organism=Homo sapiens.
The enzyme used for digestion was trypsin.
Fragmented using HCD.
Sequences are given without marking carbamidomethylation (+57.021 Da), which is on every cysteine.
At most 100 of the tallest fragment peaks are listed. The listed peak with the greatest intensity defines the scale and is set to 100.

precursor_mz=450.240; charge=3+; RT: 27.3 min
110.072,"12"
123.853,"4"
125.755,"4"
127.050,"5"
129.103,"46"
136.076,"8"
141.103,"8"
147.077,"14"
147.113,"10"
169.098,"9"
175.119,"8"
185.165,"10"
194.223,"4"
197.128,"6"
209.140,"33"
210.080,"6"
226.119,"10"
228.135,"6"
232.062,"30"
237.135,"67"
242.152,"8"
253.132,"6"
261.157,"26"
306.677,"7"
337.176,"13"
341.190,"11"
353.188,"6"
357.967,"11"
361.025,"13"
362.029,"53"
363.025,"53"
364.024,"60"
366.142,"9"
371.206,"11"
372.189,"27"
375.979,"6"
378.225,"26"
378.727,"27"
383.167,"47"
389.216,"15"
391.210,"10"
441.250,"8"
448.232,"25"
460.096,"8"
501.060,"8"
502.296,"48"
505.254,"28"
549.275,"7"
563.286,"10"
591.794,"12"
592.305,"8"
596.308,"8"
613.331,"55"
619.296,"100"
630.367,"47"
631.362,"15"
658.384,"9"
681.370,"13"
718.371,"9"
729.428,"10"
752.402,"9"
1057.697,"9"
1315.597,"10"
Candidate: HVPGGGNVQIQNK at M+1
Certainty: good
Mods: none
Formula: C57H94N20O18
Theoretical neutral mass: 1346.7055 Da
Explained intensity: 51%
Bonds covered: 10 of 12
Neutral mass: 1347.698 Da (M+1 peak)
Stretches of unproven order: H1-V2, P3-G4
Peak annotations: 110.07 is imm(H), 129.10 is y1-H2O, 147.11 is y1, 197.13 is int. VP, 209.14 is a2, 228.14 is int. VQ, 237.14 is b2, 242.15 is int. QI, 253.13 is b6++, 261.16 is y2, 371.21 is y3-H2O, 372.19 is y3-NH3, 383.17 is int. PGGGN, 389.22 is y3, 391.21 is b4, 448.23 is b5, 502.30 is y4, 505.25 is b6, 592.31 is b12-H2O++, 613.33 is y5-NH3, 619.30 is b7, 718.37 is b8, 729.43 is y6